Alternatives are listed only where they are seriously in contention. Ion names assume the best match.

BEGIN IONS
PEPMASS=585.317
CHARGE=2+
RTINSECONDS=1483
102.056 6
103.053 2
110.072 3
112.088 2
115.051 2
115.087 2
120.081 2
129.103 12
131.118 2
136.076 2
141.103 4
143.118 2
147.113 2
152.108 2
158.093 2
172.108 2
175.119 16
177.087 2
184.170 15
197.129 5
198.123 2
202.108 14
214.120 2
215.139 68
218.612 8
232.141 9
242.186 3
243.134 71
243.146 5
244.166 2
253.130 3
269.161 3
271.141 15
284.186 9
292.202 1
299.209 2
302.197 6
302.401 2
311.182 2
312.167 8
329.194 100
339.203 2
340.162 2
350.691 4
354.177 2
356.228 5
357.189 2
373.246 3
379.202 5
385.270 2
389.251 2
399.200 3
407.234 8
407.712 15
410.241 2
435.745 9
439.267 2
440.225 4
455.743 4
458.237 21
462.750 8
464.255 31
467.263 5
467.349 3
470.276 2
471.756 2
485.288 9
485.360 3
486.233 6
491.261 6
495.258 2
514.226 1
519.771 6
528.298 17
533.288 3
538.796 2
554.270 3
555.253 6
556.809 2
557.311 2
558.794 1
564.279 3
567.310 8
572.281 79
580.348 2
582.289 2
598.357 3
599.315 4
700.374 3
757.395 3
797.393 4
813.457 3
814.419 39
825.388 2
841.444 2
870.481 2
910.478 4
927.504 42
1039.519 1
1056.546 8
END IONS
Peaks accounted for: y1 +R at 175.119, y2 +G at 232.141, y3 +P at 329.194, y4 +E at 458.237, y5 +N at 572.281, y6 +K(gg) at 814.419, y6^2 at 407.712, y7 +L at 927.504, y7^2 at 464.255, y8 +E at 1056.546, b2 +LE at 243.134, b4 +LK(gg) at 598.357, b6 +NE at 841.444, y1-NH3 at 158.093, y3-H2O at 311.182, y3-NH3 at 312.167, y4-H2O at 440.225, y5-H2O at 554.270, y5-NH3 at 555.253, y6-NH3 at 797.393, y6-NH3^2 at 399.200, y7-NH3 at 910.478, y7-NH3^2 at 455.743, y8-NH3 at 1039.519, y8-H2O^2 at 519.771, b4-H2O at 580.348, a2 at 215.139, int(LK(gg)) at 356.228, int(K(gg)N) at 357.189, int(LK(gg)N) at 470.276, int(K(gg)NE) at 486.233, int(ELK(gg)N) at 599.315, imm(E) at 102.056, imm(R-NH3) at 112.088
Peptide matches:
- LELK(gg)NEPGR | confident
Mods: a diglycine remnant of ubiquitin on K4 | Molecular formula: C49H84N16O17 | Bonds covered: 8 of 8 | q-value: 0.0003 | Source protein: NEDD4-binding protein 1 (N4BP1, O75113) | Location: 606-614 | Organism: Homo sapiens | Residues whose order the peaks leave open: none

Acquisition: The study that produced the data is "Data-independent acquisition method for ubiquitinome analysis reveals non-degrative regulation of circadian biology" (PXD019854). The sample was taken from Homo sapiens. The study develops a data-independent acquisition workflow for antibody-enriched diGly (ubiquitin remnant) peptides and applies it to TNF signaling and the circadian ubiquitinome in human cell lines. Experimental condition: strain: U2OS; material: cells; treatment: MG132 (proteasome inhibitor); dose: 10 µM; time: 4 h; medium: DMEM with 10% fetal bovine serum; extract: diGly (K-ε-GG) antibody enrichment; fraction: pool P2. Enzyme: trypsin. Tandem mass spectra were obtained on Q Exactive by means of HCD fragmentation.